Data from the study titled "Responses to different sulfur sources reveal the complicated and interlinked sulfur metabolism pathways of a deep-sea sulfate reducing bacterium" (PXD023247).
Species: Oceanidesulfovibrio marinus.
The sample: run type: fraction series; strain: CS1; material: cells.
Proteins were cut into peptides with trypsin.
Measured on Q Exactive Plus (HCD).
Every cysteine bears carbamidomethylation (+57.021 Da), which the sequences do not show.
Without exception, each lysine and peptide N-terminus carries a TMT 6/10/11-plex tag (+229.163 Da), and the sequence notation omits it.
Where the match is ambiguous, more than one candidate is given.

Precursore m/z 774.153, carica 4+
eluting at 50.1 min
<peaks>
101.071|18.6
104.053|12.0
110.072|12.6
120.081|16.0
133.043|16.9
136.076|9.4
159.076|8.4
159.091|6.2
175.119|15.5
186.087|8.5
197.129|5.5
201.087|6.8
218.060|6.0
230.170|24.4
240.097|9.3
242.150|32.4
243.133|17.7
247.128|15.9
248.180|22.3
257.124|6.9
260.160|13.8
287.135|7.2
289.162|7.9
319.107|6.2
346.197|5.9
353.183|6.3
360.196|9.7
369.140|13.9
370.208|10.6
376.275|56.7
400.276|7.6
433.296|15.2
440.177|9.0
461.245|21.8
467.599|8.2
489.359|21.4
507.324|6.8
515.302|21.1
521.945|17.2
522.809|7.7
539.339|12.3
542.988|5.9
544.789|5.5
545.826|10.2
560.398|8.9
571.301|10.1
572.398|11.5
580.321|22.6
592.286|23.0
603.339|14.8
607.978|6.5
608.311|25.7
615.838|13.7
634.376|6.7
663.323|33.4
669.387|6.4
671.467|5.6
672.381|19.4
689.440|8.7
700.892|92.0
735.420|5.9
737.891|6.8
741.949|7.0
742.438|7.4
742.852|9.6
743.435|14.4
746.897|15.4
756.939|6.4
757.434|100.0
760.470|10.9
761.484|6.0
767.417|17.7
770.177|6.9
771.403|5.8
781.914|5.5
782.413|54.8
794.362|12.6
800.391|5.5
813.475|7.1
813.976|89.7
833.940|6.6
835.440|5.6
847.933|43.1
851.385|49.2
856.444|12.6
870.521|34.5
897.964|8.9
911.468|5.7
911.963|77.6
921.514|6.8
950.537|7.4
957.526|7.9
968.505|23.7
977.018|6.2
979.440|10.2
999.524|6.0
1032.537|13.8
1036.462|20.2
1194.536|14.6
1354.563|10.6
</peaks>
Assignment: AVN[+0.9840]GKDDALGILICGTGQGMAMTANR [0.99]
Theoretical neutral mass: 3092.5823 Da | Explained intensity: 46% | Protein match: Ribose 5-phosphate isomerase B (rpiB, A0A6P1ZMN2) | Position in protein: 59-84 | Protein's organism: Oceanidesulfovibrio marinus | Observed mass: 3092.583 Da | Residues the ladder does not order: A1-V2, G4-D6, G15-T16
Explained peaks: {"y(1) +R": 175.119, "y(2) +N": 289.162, "y(3) +A": 360.196, "y(4) +T": 461.245, "y(5) +M": 592.286, "y(6) +A": 663.323, "y(7) +M": 794.362, "y(8) +G": 851.385, "y(9) +Q": 979.440, "y(10) +G": 1036.462, "y(12) +GT": 1194.536, "y(13) +C": 1354.563, "b(2) +AV": 400.276, "b(3) +N[+0.9840]": 515.302, "b(6) 2+ +GKD": 522.809, "b(7) 2+ +D": 580.321, "b(8) 2+ +A": 615.838, "b(9) 2+ +L": 672.381, "b(10) 2+ +G": 700.892, "b(11) 2+ +I": 757.434, "b(12) 2+ +L": 813.976, "b(13) 2+ +I": 870.521, "b(14) 2+ +C": 950.537, "ALG internal": 242.150, "TGQ internal": 287.135, "CGT internal": 319.107, "imm. Q": 101.071, "imm. M": 104.053, "imm. C(cam)": 133.043, "intact tag": 230.170}